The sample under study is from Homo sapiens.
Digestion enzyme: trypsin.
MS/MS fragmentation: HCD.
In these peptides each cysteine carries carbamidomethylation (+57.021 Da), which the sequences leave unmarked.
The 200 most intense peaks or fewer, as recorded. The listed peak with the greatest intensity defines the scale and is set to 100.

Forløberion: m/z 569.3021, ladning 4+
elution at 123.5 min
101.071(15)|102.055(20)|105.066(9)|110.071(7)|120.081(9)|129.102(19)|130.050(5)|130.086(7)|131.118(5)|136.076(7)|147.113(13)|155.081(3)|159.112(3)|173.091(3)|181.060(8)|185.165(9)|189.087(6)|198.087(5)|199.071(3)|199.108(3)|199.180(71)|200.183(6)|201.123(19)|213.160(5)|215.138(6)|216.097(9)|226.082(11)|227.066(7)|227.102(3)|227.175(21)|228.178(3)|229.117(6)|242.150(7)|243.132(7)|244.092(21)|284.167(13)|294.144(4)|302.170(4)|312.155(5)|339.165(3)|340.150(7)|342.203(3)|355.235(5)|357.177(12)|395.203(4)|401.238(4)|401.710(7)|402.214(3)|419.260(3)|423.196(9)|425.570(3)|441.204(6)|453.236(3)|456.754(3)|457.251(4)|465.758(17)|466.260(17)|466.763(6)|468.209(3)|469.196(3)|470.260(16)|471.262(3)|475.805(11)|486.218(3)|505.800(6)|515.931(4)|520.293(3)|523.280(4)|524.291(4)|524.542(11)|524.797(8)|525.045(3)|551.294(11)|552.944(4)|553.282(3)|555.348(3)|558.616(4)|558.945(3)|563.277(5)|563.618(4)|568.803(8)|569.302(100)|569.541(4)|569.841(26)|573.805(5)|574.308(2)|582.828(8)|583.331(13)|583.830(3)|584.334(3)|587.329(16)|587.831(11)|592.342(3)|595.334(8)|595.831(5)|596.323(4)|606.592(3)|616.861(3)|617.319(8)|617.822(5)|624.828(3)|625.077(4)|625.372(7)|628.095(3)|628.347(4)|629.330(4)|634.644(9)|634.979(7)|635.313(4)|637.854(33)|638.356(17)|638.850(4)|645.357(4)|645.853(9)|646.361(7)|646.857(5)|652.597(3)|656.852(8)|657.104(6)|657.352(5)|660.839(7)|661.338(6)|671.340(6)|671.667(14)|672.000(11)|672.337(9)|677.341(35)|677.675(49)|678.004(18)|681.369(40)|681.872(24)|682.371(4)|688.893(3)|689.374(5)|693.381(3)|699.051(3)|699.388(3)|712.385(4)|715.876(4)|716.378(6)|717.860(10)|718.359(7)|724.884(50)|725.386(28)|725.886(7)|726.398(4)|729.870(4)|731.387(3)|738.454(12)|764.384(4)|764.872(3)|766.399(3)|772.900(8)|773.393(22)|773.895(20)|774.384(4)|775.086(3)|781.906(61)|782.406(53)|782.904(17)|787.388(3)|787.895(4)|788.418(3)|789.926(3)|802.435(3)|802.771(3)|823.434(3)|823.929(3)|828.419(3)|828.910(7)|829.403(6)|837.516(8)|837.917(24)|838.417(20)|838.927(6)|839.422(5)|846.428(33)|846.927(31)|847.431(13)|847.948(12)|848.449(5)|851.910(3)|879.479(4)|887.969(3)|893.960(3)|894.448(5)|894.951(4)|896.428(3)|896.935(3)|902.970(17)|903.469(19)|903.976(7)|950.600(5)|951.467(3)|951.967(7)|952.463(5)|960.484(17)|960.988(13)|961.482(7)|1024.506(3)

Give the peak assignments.
y1 at 147.113, y8++ at 505.800, y9++ at 587.329, y10++ at 637.854, y10+++ at 425.570, y11++ at 681.369, y12++ at 724.884, y13++ at 781.906, y14++ at 846.428, y15++ at 902.970, y16++ at 960.484, y17++ at 1024.506, b2 at 227.175, b3 at 355.235, b4 at 470.260, b6 at 712.385, y1-H2O at 129.102, y1-NH3 at 130.086, y12-H2O++ at 715.876, y12-NH3++ at 716.378, y13-H2O++ at 772.900, y13-NH3++ at 773.393, y14-NH3++ at 837.917, y15-H2O++ at 893.960, y15-NH3++ at 894.448, y16-NH3++ at 951.967, b4-NH3 at 453.236, b8-NH3 at 896.428, a2 at 199.180, prec++++ at 569.302, ST internal at 189.087, DL-CO internal at 201.123, LE-CO internal at 215.138, QD-CO internal at 216.097, DL internal at 229.117, IQ internal at 242.150, LE internal at 243.132, QD internal at 244.092, IQD internal at 357.177, QDLE internal at 486.218, Imm-Q at 101.071, Imm-E at 102.055, Imm-F at 120.081, Imm-Y at 136.076, a2 isotope at 200.183, b2 isotope at 228.178, b4 isotope at 471.262, y9++ isotope at 587.831, y10++ isotope at 638.356, y11++ isotope at 681.872, y11++ 2nd isotope at 682.371, y12++ isotope at 725.386, y12++ 2nd isotope at 725.886, y13-NH3++ isotope at 773.895, y13++ isotope at 782.406, y13++ 2nd isotope at 782.904, y14-NH3++ isotope at 838.417, y14++ isotope at 846.927, y14++ 2nd isotope at 847.431, y15-NH3++ isotope at 894.951, y15++ isotope at 903.469, y15++ 2nd isotope at 903.976, y16-NH3++ isotope at 952.463, y16++ isotope at 960.988, y16++ 2nd isotope at 961.482

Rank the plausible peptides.
IIQDLENSSTYAFRVRAYK
Match probability: 99%

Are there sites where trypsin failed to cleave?
Count: 2. Location: after R14 and R16.

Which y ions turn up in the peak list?
y1, y8, y9, y10, y11, y12, y13, y14, y15, y16 and y17.

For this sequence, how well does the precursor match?
The calculated m/z is 569.3024, so the error is -0.5 ppm.